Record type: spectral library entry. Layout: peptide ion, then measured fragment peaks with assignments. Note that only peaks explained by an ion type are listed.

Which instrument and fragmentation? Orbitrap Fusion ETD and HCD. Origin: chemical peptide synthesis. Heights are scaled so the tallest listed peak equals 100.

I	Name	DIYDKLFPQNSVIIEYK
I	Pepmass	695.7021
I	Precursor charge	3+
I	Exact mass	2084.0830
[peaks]
120.081 (int. 22) [immonium F]  129.102 (int. 34) [y1-H2O]  130.086 (int. 5) [y1-NH3]  136.076 (int. 47) [immonium Y]  147.113 (int. 18) [y1]  199.180 (int. 11) [II-CO internal]  201.123 (int. 100) [a2]  213.160 (int. 5) [VI internal]
226.119 (int. 5) [PQ internal]  227.175 (int. 5) [II internal]  229.118 (int. 20) [b2]  261.159 (int. 5) [LF internal]  310.178 (int. 17) [y2]  439.221 (int. 11) [y3]  520.279 (int. 12) [IYDK internal]  552.302 (int. 9) [y4]
595.829 (int. 18) [y10²⁺]  639.345 (int. 4) [PQNSVI internal]  652.335 (int. 13) [b11-H2O²⁺]  665.387 (int. 21) [y5]  748.390 (int. 11) [b6]  764.444 (int. 12) [y6]  847.456 (int. 13) [y14²⁺]  851.481 (int. 13) [y7]
895.460 (int. 32) [b7]  920.490 (int. 11) [y15-NH3²⁺]  928.988 (int. 22) [y15²⁺]  965.525 (int. 12) [y8]  1093.585 (int. 5) [y9]  1190.639 (int. 31) [y10]
Confidence: very strong, 99%

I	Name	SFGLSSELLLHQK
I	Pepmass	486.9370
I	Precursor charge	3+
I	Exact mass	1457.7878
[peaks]
102.055 (int. 3) [immonium E]  110.071 (int. 8) [immonium H]  120.081 (int. 37) [immonium F]  129.102 (int. 11) [y1-H2O]  130.086 (int. 3) [y1-NH3]  143.118 (int. 19) [GL-CO internal]  147.113 (int. 8) [y1]  171.113 (int. 9) [GL internal]
173.129 (int. 6) [LS-CO internal]  199.181 (int. 6) [LL-CO internal]  201.123 (int. 5) [LS internal]  207.113 (int. 100) [a2]  227.176 (int. 4) [LL internal]  235.107 (int. 15) [b2]  251.151 (int. 1) [LH internal]  257.160 (int. 3) [y2-H2O]
258.144 (int. 9) [y2-NH3]  266.124 (int. 3) [HQ internal]  275.171 (int. 6) [y2]  292.129 (int. 7) [b3]  304.112 (int. 2) [SSE internal]  412.230 (int. 16) [y3]  417.201 (int. 2) [LSSE internal]  484.285 (int. 4) [y8²⁺]
525.317 (int. 13) [y4]  527.797 (int. 20) [y9²⁺]  584.336 (int. 3) [y10²⁺]  603.847 (int. 3) [y11-H2O²⁺]  612.850 (int. 32) [y11²⁺]  638.396 (int. 13) [y5]  751.481 (int. 13) [y6]  880.523 (int. 7) [y7]
967.555 (int. 9) [y8]  1054.589 (int. 16) [y9]
Confidence: very strong, 99%

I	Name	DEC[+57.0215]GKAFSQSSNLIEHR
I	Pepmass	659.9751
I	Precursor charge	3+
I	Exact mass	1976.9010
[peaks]
101.071 (int. 7) [immonium Q]  110.071 (int. 18) [immonium H]  120.081 (int. 20) [immonium F]  133.043 (int. 21) [immonium C(cam)]  175.119 (int. 27) [y1]  216.097 (int. 11) [SQ internal]  217.082 (int. 52) [a2]  245.077 (int. 36) [b2]
312.178 (int. 52) [y2]  334.198 (int. 5) [y5²⁺]  346.154 (int. 12) [C[+57.0215]GK internal]  391.223 (int. 5) [y6²⁺]  405.103 (int. 21) [b3]  434.736 (int. 7) [y7²⁺]  441.219 (int. 70) [y3]  478.253 (int. 13) [y8²⁺]
503.208 (int. 5) [b9-H2O²⁺]  533.279 (int. 5) [y9-H2O²⁺]  533.775 (int. 7) [y9-NH3²⁺]  546.722 (int. 6) [b10-H2O²⁺]  554.305 (int. 100) [y4]  555.731 (int. 6) [b10²⁺]  647.264 (int. 11) [b12-H2O²⁺]  650.808 (int. 17) [y11-NH3²⁺]
653.976 (int. 6) [p-H2O³⁺]  654.300 (int. 34) [p-NH3³⁺]  667.388 (int. 43) [y5]  694.848 (int. 19) [y12²⁺]  712.808 (int. 13) [b13²⁺]  713.310 (int. 14) [b13²⁺ 13C]  781.434 (int. 49) [y6]  787.412 (int. 24) [y14²⁺]
808.321 (int. 22) [b7]  851.422 (int. 6) [y7-NH3]  858.913 (int. 17) [y15-NH3²⁺]  867.423 (int. 32) [y15²⁺]  868.459 (int. 42) [y7]  877.346 (int. 5) [b8-H2O]  895.361 (int. 5) [b8]  938.478 (int. 6) [y8-NH3]
955.490 (int. 50) [y8]  1023.425 (int. 14) [b9]  1083.542 (int. 6) [y9]  1311.511 (int. 6) [b12]
Confidence: very strong, 99%

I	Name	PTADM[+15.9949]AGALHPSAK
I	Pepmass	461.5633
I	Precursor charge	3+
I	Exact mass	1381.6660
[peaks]
110.071 (int. 67) [immonium H]  129.102 (int. 44) [y1-H2O]  130.086 (int. 19) [y1-NH3]  147.112 (int. 37) [y1]  171.113 (int. 23) [a2]  199.107 (int. 17) [b2]  201.123 (int. 14) [y2-NH3]  218.151 (int. 10) [y2]
270.149 (int. 17) [b3]  305.181 (int. 8) [y3]  385.167 (int. 25) [b4]  402.234 (int. 100) [y4]  440.230 (int. 33) [p-CH4SO³⁺]  499.759 (int. 14) [y10²⁺]  521.279 (int. 16) [y5-H2O]  525.276 (int. 15) [y11-CH4SO²⁺]
525.770 (int. 8) [y11-CH4SO²⁺ 13C]  539.290 (int. 28) [y5]  557.277 (int. 15) [y11²⁺]  560.789 (int. 18) [y12-CH4SO²⁺]  592.795 (int. 21) [y12²⁺]  611.316 (int. 17) [y13-CH4SO²⁺]  643.314 (int. 19) [y13²⁺]  643.805 (int. 15) [y13²⁺ 13C]
652.372 (int. 14) [y6]  723.408 (int. 16) [y7]  780.429 (int. 43) [y8]  851.470 (int. 27) [y9]
Confidence: very strong, 99%

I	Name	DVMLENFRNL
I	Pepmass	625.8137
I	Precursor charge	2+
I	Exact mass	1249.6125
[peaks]
104.053 (int. 23) [immonium M]  120.081 (int. 6) [immonium F]  187.108 (int. 71) [a2]  215.102 (int. 60) [b2]  215.140 (int. 3) [LE-CO internal]  217.137 (int. 26) [ML-CO internal]  229.117 (int. 3) [y2-NH3]  231.115 (int. 1) [VM internal]
243.135 (int. 4) [LE internal]  245.132 (int. 12) [ML internal]  246.144 (int. 3) [y2]  346.142 (int. 36) [b3]  374.173 (int. 4) [MLE internal]  402.246 (int. 10) [y3]  418.221 (int. 1) [NFR internal]  453.241 (int. 2) [y7²⁺]
459.227 (int. 6) [b4]  518.764 (int. 5) [y8²⁺]  549.315 (int. 15) [y4]  588.272 (int. 3) [b5]  646.336 (int. 2) [y5-NH3]  663.357 (int. 43) [y5]  774.388 (int. 9) [y6-H2O]  775.373 (int. 9) [y6-NH3]
792.399 (int. 100) [y6]  887.475 (int. 2) [y7-H2O]  905.483 (int. 76) [y7]  1005.473 (int. 5) [b8]  1019.497 (int. 2) [y8-NH3]  1036.524 (int. 58) [y8]  1119.526 (int. 3) [b9]
Confidence: very strong, 99%

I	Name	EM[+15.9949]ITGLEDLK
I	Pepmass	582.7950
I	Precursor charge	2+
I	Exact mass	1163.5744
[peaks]
102.055 (int. 5) [a1]  129.102 (int. 16) [y1-H2O]  130.086 (int. 7) [y1-NH3]  147.113 (int. 16) [y1]  159.076 (int. 5) [TG internal]  187.144 (int. 5) [IT-CO internal]  197.128 (int. 5) [IT-H2O internal]  213.088 (int. 10) [b2-CH4SO]
215.138 (int. 11) [IT internal]  259.074 (int. 65) [b2-H2O]  260.197 (int. 27) [y2]  277.086 (int. 29) [b2]  372.159 (int. 12) [b3-H2O]  375.225 (int. 11) [y3]  390.167 (int. 5) [b3]  473.205 (int. 17) [b4-H2O]
504.265 (int. 14) [y4]  530.228 (int. 6) [b5-H2O]  617.349 (int. 9) [y5]  661.328 (int. 5) [b6]  674.372 (int. 63) [y6]  757.406 (int. 5) [y7-H2O]  775.420 (int. 100) [y7]  888.503 (int. 61) [y8]
Confidence: very strong, 99%